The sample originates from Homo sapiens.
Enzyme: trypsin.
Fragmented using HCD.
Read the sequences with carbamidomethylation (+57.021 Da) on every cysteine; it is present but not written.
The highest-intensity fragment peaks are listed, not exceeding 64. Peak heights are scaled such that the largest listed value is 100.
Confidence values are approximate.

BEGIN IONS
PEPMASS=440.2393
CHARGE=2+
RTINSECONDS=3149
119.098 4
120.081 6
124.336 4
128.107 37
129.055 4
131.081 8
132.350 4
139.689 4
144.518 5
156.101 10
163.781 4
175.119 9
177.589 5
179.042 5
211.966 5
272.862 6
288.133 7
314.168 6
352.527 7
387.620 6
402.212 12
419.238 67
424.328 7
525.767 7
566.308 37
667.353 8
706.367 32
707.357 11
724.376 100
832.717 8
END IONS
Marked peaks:
175.119	y1 +R
419.238	y3 +PF
566.308	y4 +F
667.353	y5 +T
724.376	y6 +G
156.101	b1 +[Acetyl]-L
314.168	b3 +GT
402.212	y3-NH3
706.367	y6-H2O
707.357	y6-NH3
128.107	a1
120.081	imm(F)
Candidate: [Acetyl]-LGTFPFR
P(correct): 99%
Close rivals: none in contention
Mods: acetylation on the N-terminus; Chemical formula: C43H62N10O10; Monoisotopic mass: 878.4650 Da; Precursor error: -1.1 ppm; Cleavages seen: 5 of 6; Protein match: 4-hydroxy-2-oxoglutarate aldolase, mitochondrial (HOGA1, Q86XE5); Protein positions: 64-70